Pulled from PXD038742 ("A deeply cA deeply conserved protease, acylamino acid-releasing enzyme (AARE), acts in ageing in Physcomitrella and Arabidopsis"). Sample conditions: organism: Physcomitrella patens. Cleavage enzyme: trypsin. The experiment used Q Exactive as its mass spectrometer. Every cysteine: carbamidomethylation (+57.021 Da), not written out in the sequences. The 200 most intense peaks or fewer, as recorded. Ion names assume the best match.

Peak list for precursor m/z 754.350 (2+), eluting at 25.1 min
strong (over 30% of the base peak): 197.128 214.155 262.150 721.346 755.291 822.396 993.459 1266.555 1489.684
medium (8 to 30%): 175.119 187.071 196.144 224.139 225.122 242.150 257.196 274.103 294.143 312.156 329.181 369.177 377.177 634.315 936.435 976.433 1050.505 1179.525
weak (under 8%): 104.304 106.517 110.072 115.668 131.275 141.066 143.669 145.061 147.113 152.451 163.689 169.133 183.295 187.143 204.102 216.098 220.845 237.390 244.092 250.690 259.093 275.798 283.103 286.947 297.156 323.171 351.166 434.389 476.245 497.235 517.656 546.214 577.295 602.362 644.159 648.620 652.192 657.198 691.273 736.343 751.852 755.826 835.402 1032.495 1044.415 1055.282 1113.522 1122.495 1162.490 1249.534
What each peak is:
y1 +R	175.12
y2 +S	262.15
y3 +D	377.18
y4 +V	476.25
y5 +T	577.30
y6 +G	634.32
y7 +S	721.35
y8 +T	822.40
y9 +N	936.44
y10 +G	993.46
y10^2	497.24
y11 +E	1122.50
y12 +G	1179.53
y13 +S	1266.56
b2 +QL	242.15
b3 +S	329.18
y10-NH3	976.43
y12-NH3	1162.49
y13-NH3	1249.53
b2-H2O	224.14
b2-NH3	225.12
b3-NH3	312.16
b4-NH3	369.18
b12-H2O	1113.52
a2	214.16
int. SG	145.06
int. GE	187.07
int. NT	216.10
int. GEG	244.09
int. SGE	274.10
Possible sequences:
#1 QLSGEGNTSGTVDSR: 99%
Modified residues: none | Molecular formula: C58H98N20O27 | Matched intensity: 66% | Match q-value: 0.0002 | Observed mass: 1506.685 Da | Order not shown by the fragments: Q1-L2